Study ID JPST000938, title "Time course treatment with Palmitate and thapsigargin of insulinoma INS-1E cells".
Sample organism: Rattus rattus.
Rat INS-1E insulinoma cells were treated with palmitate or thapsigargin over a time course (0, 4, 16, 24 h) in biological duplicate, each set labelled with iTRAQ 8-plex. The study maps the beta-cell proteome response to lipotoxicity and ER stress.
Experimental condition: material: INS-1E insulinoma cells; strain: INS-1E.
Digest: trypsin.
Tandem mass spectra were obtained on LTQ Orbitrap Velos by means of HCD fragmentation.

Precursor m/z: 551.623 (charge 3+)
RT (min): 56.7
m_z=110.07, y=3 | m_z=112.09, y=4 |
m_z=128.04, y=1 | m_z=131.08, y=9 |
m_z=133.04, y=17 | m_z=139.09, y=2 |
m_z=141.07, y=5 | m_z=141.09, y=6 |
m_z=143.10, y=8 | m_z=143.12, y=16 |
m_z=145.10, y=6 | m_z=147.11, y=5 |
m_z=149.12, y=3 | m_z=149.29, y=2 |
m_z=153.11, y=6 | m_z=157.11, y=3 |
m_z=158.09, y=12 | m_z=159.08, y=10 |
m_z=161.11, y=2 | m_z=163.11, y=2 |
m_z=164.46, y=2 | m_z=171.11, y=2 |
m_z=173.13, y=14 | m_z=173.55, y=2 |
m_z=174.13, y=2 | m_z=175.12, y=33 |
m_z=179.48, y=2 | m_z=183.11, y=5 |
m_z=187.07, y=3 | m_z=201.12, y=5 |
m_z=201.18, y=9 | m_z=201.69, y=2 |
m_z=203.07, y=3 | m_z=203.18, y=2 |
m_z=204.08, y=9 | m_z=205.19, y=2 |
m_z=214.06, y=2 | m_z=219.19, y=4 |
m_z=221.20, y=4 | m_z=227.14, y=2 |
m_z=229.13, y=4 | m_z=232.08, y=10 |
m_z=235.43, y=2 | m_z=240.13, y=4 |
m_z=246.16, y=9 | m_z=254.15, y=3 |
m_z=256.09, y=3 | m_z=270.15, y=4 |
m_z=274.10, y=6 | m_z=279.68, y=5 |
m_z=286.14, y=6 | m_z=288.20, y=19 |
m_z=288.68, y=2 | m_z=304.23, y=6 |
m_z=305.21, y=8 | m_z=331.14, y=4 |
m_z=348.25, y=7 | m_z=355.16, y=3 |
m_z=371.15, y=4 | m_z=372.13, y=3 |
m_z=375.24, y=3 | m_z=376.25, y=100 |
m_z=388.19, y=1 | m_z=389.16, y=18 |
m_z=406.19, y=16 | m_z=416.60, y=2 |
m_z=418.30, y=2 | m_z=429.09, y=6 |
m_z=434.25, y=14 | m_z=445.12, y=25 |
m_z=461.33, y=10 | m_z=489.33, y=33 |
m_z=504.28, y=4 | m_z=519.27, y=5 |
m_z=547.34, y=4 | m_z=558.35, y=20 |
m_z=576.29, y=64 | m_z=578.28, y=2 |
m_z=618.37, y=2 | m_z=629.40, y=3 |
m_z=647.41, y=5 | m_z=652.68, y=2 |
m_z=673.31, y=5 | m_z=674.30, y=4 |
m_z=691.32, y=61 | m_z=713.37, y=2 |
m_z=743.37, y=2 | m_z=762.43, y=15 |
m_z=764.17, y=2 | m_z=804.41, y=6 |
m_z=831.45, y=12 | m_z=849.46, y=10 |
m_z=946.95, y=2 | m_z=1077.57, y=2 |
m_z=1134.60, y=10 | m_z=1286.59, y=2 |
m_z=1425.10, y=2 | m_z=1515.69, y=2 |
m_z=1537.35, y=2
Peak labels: 376.25 -> b1, 576.29 -> y5, 691.32 -> y6, 489.33 -> b2, 175.12 -> y1, 558.35 -> b3-18, 389.16 -> y3-17, 133.04 -> C(cam) immonium, 143.12 -> internal-GI-28, 406.19 -> y3, 762.43 -> b5, 173.13 -> internal-IS-28, 158.09 -> y1-17, 831.45 -> b6-18, 159.08 -> internal-SA, 232.08 -> internal-C(cam)A, 461.33 -> a2, 1134.60 -> b9, 849.46 -> b6, 131.08 -> internal-SA-28, 204.08 -> internal-C(cam)A-28, 246.16 -> y2, 305.21 -> whole tag, 348.25 -> a1, 274.10 -> internal-SAD, 286.14 -> internal-IDG, 804.41 -> y7, 647.41 -> b4, 673.31 -> y6-18, 183.11 -> internal-IS-18, 141.07 -> internal-SA-18, 201.12 -> internal-IS, 519.27 -> y4, 674.30 -> y6-17, 229.13 -> y2-17, 331.14 -> internal-GIC(cam), 112.09 -> R-17 immonium, 629.40 -> b4-18, 203.07 -> internal-DS, 256.09 -> internal-SAD-18, 187.07 -> internal-AD, 157.11 -> y1-18, 1077.57 -> b8, 174.13 -> internal-IS-28 13C, 171.11 -> internal-GI
Peptide: (itraq8)-AISADSIDGIC(cam)AR
Est. probability: 99%
Lower-ranked matches: n/a
Mods: an iTRAQ 8-plex tag on the N-terminus and carbamidomethylation on C11; Share of listed intensity explained: 74%; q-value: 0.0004; Protein match: DCN1-like protein 3 (Dcun1d3, Q4V8B2); Observed mass: 1651.847 Da